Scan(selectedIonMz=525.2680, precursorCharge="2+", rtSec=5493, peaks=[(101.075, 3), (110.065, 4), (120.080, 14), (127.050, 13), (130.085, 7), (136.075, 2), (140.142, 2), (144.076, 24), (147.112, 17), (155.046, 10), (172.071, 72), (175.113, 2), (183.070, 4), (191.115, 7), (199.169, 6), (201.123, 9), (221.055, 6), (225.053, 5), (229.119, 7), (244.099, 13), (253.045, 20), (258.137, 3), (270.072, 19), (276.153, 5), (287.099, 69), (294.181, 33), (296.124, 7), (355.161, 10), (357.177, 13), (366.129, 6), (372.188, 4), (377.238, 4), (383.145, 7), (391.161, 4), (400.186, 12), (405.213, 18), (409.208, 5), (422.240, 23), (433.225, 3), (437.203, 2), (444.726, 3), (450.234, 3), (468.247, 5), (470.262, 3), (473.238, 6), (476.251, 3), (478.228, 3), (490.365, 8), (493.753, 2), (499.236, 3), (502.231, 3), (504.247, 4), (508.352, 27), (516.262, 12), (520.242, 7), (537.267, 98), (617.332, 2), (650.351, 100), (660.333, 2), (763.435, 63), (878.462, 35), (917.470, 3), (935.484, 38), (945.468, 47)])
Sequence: NGDLLDQFK
Certainty: 99%
Lower-ranked matches: nothing close
Monoisotopic mass: 1048.5189 Da | Precursor error: +2.4 ppm | Backbone bonds with an ion: 8 of 8 | Species: Heligmosomoides polygyrus | Observed mass: 1048.521 Da | Order not fixed by the main ion series: none
What each peak is:
| m/z | ion |
|---|---|
| 120.080 | imm. F |
| 130.085 | y(1)-NH3 |
| 144.076 | a(2) |
| 147.112 | y(1) |
| 155.046 | b(2)-NH3 |
| 172.071 | b(2) |
| 201.123 | internal-DL-CO |
| 229.119 | internal-DL |
| 270.072 | b(3)-NH3 |
| 287.099 | b(3) |
| 294.181 | y(2) |
| 357.177 | internal-LDQ |
| 372.188 | a(4) |
| 391.161 | internal-DQF |
| 400.186 | b(4) |
| 405.213 | y(3)-NH3 |
| 422.240 | y(3) |
| 468.247 | y(8)^2+ |
| 470.262 | internal-LLDQ |
| 504.247 | internal-LDQF |
| 516.262 | p-H2O^2+ |
| 520.242 | y(4)-NH3 |
| 537.267 | y(4) |
| 650.351 | y(5) |
| 763.435 | y(6) |
| 878.462 | y(7) |
| 917.470 | y(8)-H2O |
| 935.484 | y(8) |

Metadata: Sample: Heligmosomoides polygyrus bakeri. The study compares the excretory-secretory proteins of Heligmosomoides polygyrus bakeri fourth-stage larvae, males and females, that developed in mice with dextran sulphate sodium-induced colitis or in untreated control mice. Larvae were collected six days after infection, cultured by sex, and their secreted proteins identified by LC-MS/MS. Recorded for this sample: material: excretory-secretory products; time: L4 stage (6 days post infection). Protein cleavage by trypsin. Mass spectrometer: LTQ Orbitrap Elite.